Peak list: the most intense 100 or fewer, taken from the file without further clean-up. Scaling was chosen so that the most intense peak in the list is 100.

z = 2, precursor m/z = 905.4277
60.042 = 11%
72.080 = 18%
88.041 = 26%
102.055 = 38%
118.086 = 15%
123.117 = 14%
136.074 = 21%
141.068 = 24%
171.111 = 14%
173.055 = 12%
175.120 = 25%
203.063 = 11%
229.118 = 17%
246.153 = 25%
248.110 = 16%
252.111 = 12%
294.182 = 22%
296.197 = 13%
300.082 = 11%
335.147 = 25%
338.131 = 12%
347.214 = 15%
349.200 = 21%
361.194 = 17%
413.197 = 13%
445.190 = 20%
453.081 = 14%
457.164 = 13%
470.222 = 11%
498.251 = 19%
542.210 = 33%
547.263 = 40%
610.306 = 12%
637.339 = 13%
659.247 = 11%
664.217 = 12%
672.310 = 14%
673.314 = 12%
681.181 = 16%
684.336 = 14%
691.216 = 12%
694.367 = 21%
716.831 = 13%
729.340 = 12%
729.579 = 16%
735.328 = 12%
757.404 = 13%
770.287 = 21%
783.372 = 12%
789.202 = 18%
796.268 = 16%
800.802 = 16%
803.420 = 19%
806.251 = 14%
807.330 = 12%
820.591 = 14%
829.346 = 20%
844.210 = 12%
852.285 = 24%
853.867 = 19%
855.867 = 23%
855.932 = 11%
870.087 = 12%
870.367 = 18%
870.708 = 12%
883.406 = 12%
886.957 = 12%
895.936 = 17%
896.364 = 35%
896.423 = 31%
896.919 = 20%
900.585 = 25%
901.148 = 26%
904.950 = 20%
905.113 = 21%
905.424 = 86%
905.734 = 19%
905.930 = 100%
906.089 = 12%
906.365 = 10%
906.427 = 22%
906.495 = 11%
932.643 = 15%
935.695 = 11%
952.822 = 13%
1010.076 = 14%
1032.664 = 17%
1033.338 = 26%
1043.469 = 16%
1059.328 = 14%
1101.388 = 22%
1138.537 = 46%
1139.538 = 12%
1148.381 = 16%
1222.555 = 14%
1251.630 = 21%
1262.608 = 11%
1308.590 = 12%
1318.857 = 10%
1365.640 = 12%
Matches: {"LDTDNLGYDDVLETAR": "99%"}
Share of listed intensity explained: 33%; Cleavages seen: 8 of 15; Protein match: 2,5-diketo-D-gluconate reductase B (dkgB, I3R7V6); Species: Haloferax mediterranei; Precursor neutral mass: 1808.841 Da; Order not fixed by the main ion series: L1-D2, T3-D4, Y8-D9, D10-T14
Peak labels: 72.080: immonium V, 88.041: immonium D, 102.055: immonium E, 136.074: immonium Y, 175.120: y(1), 229.118: b(2), 246.153: y(2), 445.190: b(4), 542.210: b(5)-NH3, 672.310: b(6), 729.340: b(7), 803.420: y(7), 896.423: parent-H2O++, 896.919: parent-H2O++ isotope, 905.424: parent++, 905.930: parent++ isotope, 906.427: parent++ 2nd isotope, 1138.537: y(10), 1139.538: y(10) isotope, 1251.630: y(11), 1365.640: y(12)

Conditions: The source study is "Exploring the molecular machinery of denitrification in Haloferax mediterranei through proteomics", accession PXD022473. The origin of the sample is Haloferax mediterranei ATCC 33500. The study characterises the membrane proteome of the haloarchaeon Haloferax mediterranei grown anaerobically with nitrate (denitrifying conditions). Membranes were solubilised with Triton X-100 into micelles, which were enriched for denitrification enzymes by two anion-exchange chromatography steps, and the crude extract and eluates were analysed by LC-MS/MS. Conditions of this sample: strain: R-4 (ATCC 33500); material: membrane fraction (detergent micelles); genotype: wild type; treatment: anaerobic with 50 mM nitrate (denitrifying); time: 6 days anaerobic incubation; medium: 20% salt water with 0.5% yeast extract; extract: Triton X-100 solubilised membrane proteins; method: reversed-phase peptide LC, positive ESI QTOF, Auto MS/MS. Digest: trypsin. Acquired with CID fragmentation.